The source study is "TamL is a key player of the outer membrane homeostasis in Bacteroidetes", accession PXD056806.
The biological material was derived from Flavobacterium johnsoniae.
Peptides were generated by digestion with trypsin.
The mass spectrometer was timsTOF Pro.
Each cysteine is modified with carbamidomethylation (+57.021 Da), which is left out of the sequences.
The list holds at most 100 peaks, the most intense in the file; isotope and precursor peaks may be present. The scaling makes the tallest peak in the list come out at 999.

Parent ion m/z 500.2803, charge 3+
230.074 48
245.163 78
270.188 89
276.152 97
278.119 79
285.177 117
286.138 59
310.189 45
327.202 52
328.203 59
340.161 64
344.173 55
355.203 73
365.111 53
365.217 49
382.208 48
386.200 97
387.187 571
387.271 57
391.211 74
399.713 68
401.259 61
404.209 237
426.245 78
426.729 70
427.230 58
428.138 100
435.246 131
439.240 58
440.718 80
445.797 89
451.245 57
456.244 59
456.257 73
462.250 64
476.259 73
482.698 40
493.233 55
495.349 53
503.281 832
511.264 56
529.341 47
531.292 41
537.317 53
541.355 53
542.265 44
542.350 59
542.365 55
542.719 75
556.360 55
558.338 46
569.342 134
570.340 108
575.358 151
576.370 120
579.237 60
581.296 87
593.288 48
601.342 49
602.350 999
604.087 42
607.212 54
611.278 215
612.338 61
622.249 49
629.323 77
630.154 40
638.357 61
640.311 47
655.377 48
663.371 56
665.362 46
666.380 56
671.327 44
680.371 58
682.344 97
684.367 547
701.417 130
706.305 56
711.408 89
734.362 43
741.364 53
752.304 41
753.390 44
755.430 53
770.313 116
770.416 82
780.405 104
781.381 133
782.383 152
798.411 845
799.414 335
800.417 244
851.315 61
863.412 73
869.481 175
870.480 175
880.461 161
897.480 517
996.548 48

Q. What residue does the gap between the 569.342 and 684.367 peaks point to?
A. The gap is 115.025, which matches aspartate (D), residue mass 115.027.

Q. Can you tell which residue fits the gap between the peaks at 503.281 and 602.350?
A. For a gap of 99.069, the match is valine (V), with residue mass 99.068.

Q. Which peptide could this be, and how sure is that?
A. GIRLEDNVVVQEK [99%]

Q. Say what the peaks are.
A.
y2 276.152
b5^2+ 285.177
b3-NH3 310.189
int VVQ 327.202
y3-H2O 386.200
y3-NH3 387.187
b7^2+ 399.713
y3 404.209
int VVQE 456.244
y4 503.281
b5 569.342
y5 602.350
b11^2+ 612.338
b6 684.367
y6 701.417
a7 770.416
b7-H2O 780.405
b7-NH3 781.381
b7 798.411
b7 iso1 799.414
b7 iso2 800.417
a8 869.481
a8 iso1 870.480
b8-NH3 880.461
b8 897.480
b9 996.548

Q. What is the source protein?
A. Xaa-Pro aminopeptidase (BKM63_04625, A0A1J7CPI7), residues 395 to 407 (shared; other genes: 1).

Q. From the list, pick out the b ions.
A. b5, b6, b7, b8, b9 and b11.

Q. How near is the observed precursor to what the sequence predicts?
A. Computed m/z 500.2790, giving +2.6 ppm error.